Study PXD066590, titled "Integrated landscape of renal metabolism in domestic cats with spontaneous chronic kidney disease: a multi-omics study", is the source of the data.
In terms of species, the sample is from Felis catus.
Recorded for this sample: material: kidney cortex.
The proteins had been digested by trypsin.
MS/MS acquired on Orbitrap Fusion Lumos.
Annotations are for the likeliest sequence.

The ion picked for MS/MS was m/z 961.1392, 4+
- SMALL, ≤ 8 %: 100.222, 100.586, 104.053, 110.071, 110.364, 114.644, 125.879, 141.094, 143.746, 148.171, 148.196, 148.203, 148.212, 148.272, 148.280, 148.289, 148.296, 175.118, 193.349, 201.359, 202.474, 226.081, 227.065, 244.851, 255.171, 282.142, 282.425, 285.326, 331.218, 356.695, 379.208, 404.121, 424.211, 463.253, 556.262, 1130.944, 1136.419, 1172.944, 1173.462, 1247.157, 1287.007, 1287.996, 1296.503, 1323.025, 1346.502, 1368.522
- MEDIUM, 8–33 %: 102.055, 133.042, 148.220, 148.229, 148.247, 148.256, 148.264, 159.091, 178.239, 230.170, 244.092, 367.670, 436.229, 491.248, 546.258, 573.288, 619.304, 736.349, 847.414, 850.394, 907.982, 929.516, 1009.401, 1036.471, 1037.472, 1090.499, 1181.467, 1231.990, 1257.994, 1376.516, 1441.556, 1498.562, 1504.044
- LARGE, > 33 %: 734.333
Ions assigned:
175.118 y1 +R
379.208 y3 +GF
436.229 y4 +G
573.288 y5 +H
736.349 y6 +Y
850.394 y7 +N
1036.471 y8 +W
1130.944 y17 2+
1181.467 y18 2+ +T
1231.990 y19 2+ +T
1296.503 y20 2+ +E
1376.516 y21 2+ +C(+57.02)
331.218 b1 +(+229.16)-T
491.248 b2 +C(+57.02)
619.304 b3 +Q
734.333 b4 +D
847.414 b5 +I
1090.499 b7 +NE
1257.994 b18 2+
556.262 y5-NH3
1172.944 y18-NH3 2+
1287.996 y20-NH3 2+
463.253 a2
244.092 QD internal
404.121 C(+57.02)QD internal
102.055 imm(E)
104.053 imm(M)
110.071 imm(H)
133.042 imm(C(cam))
159.091 imm(W)
230.170 intact tag
Candidate: (+229.16)-TC(+57.02)QDINEC(+57.02)ETTN(+0.98)EC(+57.02)REDEMC(+57.02)WNYHGGFR
P(correct): 80%
Other possibilities: (+229.16)-TC(+57.02)QDINEC(+57.02)ETTNEC(+57.02)R(+0.98)EDEMC(+57.02)WNYHGGFR, 5%
The doubt is over which residue is modified.